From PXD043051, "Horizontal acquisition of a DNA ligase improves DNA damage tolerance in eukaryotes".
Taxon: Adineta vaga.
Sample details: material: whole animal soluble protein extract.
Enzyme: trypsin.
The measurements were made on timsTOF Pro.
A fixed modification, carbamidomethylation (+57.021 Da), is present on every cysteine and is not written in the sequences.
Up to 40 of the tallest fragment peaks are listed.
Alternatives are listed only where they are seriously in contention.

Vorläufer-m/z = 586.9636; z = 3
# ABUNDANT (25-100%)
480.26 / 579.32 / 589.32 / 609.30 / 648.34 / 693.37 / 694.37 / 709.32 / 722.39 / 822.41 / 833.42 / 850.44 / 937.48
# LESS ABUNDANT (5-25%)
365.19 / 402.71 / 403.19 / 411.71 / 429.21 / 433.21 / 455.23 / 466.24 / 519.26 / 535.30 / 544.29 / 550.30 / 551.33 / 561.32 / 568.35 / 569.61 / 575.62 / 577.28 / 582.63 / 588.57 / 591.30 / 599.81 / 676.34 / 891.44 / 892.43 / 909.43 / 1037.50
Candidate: FYPVSKQSRTVCMR [0.80]; another sequence or form [0.20]
Peaks accounted for: 402.71 [y6-H2O++], 403.19 [y6-NH3++], 411.71 [y6++], 455.23 [y7++], 519.26 [y8++], 676.34 [y11++], 722.39 [b6+], 822.41 [y6+], 833.42 [b7-NH3+], 850.44 [b7+], 891.44 [y7-H2O+], 892.43 [y7-NH3+], 909.43 [y7+], 937.48 [b8+], 1037.50 [y8+]